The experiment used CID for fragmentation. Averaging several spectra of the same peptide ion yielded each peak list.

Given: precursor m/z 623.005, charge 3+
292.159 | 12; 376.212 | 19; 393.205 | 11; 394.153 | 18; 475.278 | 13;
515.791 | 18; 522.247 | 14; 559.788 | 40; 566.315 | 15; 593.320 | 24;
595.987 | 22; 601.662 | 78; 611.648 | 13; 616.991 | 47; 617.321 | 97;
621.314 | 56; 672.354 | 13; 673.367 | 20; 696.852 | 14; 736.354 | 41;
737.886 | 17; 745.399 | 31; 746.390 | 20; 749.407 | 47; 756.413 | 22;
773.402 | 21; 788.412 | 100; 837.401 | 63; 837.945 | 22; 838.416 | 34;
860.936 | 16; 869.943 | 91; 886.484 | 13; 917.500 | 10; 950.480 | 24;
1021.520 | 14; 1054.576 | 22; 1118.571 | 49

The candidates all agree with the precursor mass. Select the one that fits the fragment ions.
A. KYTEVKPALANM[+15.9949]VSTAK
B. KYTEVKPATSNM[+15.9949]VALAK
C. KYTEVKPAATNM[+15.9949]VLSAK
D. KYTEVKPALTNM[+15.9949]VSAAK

D, which is KYTEVKPALTNM[+15.9949]VSAAK. How many b and y ions match? 17 for A, 15 for B, 15 for C and 23 for D.

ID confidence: firm
Annotated peaks:
b2: 292.159
y4: 376.212
b3: 393.205
internal YTE: 394.153
y5: 475.278
b9^2: 515.791
b4: 522.247
y11^2: 559.788
b10^2: 566.315
a5: 593.320
p-64^3: 601.662
p-18^3: 616.991
p-17^3: 617.321
b5: 621.314
y7-64: 672.354
y13^2: 673.367
b12^2: 696.852
y7: 736.354
y14^2: 737.886
b13^2: 746.390
b6: 749.407
y15-64^2: 756.413
y8-64: 773.402
y15^2: 788.412
y8: 837.401
y16-64^2: 837.945
y8 13C: 838.416
b16^2: 860.936
y16^2: 869.943
y9-64: 886.484
b8: 917.500
y9: 950.480
y10: 1021.520
y11-64: 1054.576
y11: 1118.571